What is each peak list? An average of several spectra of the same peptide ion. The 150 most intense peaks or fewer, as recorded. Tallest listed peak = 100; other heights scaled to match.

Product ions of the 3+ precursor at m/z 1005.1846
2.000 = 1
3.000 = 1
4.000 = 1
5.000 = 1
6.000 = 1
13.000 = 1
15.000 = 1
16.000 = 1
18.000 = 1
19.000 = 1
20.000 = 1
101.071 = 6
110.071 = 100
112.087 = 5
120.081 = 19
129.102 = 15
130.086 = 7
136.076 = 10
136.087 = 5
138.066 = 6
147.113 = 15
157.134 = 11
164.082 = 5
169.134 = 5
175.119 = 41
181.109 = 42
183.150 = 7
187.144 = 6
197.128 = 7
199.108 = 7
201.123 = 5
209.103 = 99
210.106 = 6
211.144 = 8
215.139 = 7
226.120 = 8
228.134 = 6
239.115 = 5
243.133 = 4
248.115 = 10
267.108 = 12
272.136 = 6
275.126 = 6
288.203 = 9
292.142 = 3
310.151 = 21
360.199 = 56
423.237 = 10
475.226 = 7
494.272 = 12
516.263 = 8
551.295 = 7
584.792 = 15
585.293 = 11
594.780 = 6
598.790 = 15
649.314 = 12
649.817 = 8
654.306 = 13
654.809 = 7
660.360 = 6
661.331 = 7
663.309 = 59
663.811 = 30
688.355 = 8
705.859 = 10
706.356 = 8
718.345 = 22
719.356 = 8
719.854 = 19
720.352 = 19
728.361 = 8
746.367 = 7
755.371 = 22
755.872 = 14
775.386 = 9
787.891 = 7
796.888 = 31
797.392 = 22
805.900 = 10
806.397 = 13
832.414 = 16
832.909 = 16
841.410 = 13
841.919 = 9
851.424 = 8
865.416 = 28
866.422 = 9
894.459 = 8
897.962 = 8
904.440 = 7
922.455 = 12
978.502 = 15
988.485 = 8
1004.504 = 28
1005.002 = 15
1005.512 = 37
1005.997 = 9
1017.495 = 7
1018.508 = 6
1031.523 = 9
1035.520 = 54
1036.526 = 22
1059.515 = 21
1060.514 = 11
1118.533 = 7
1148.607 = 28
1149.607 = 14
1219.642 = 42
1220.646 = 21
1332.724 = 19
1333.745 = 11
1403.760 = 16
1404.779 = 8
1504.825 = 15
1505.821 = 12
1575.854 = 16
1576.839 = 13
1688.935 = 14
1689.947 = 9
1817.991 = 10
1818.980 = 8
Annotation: 110.071 [H immonium] | 112.087 [R-17 immonium] | 120.081 [F immonium] | 175.119 [y1] | 181.109 [a2] | 187.144 [internal TL-28] | 197.128 [internal TL-18] | 209.103 [b2] | 210.106 [b2 isotope] | 215.139 [internal TL] | 239.115 [internal HE-28] | 243.133 [internal EI] | 267.108 [internal HE] | 272.136 [y2-17] | 275.126 [internal HH] | 292.142 [b3-18] | 310.151 [b3] | 360.199 [y3] | 423.237 [b4] | 475.226 [y4] | 494.272 [b5] | 551.295 [b6] | 598.790 [b11^2] | 654.306 [b12-18^2] | 654.809 [b12-18^2 isotope] | 660.360 [a7] | 661.331 [y6] | 663.309 [b12^2] | 663.811 [b12^2 isotope] | 688.355 [b7] | 718.345 [y7] | 719.356 [y7 isotope] | 719.854 [b13^2] | 720.352 [b13^2 isotope] | 746.367 [b14-18^2] | 755.371 [b14^2] | 755.872 [b14^2 isotope] | 775.386 [b8] | 796.888 [b15-18^2] | 797.392 [b15-18^2 isotope] | 805.900 [b15^2] | 806.397 [b15^2 isotope] | 832.414 [b16-18^2] | 832.909 [b16-18^2 isotope] | 841.410 [b16^2] | 841.919 [b16^2 isotope] | 865.416 [y8] | 866.422 [y8 isotope] | 894.459 [a9] | 897.962 [b17^2] | 904.440 [b9-18] | 922.455 [b9] | 978.502 [y9] | 1031.523 [a10] | 1035.520 [y10] | 1036.526 [y10 isotope] | 1059.515 [b10] | 1060.514 [b10 isotope] | 1148.607 [y11] | 1149.607 [y11 isotope] | 1219.642 [y12] | 1220.646 [y12 isotope] | 1332.724 [y13] | 1333.745 [y13 isotope] | 1403.760 [y14] | 1404.779 [y14 isotope] | 1504.825 [y15] | 1505.821 [y15 isotope] | 1575.854 [y16] | 1576.839 [y16 isotope] | 1688.935 [y17] | 1689.947 [y17 isotope] | 1817.991 [y18] | 1818.980 [y18 isotope]
Proposed sequence: HATLAGHSFHHEIATAIALGLFGSVDANR [0.99]
Modifications: none
Calculated monoisotopic mass: 3012.5318 Da
Bonds covered: 25 of 28
From protein: Xylose isomerase (xylA, P00944)
Organism: Escherichia coli
Order taken from the database: H1-A2, S24-V25, A27-N28

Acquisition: The sample was obtained from Escherichia coli. Fragmentation was done with HCD.